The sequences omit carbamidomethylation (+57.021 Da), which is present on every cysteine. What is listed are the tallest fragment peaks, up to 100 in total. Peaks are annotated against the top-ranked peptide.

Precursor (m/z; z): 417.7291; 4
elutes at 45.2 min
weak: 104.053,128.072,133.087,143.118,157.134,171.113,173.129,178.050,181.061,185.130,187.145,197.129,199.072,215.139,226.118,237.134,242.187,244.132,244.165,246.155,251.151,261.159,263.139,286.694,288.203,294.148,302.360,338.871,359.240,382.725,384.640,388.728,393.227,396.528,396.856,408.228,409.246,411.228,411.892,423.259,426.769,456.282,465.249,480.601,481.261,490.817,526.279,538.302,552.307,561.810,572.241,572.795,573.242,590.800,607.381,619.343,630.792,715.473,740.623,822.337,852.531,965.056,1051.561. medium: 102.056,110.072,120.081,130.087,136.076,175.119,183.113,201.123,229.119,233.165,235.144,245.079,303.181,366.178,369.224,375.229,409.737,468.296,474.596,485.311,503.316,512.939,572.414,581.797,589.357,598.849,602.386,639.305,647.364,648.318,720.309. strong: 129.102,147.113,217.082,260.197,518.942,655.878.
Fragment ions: y1-H2O 129.10; y2 260.20; y1 147.11; y13³⁺ 518.94; y11²⁺ 655.88; y1-NH3 130.09; a2 201.12; y10²⁺ 598.85; imm. H 110.07; y11-NH3²⁺ 647.36; y3 375.23; imm. E 102.06; y4 503.32; y4-H2O 485.31; b2 229.12; y5 602.39; y6 715.47; y8²⁺ 490.82; y2-H2O 242.19; y7 852.53; y12³⁺ 480.60; y7²⁺ 426.77; int. LVKD 456.28
Sequence: LDENSEKHLVKDLK (near certain, 99%)
PTMs: none | Molecular formula: C72H122N20O25 | Calculated monoisotopic mass: 1666.8890 Da | Error: -1.0 ppm | Share of listed intensity explained: 42% | Source protein: Cyclin-dependent kinase 12 (CDK12, Q9NYV4) | Protein positions: 483-496

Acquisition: Material from Homo sapiens was analysed. Proteolysis: trypsin. Fragmented using HCD.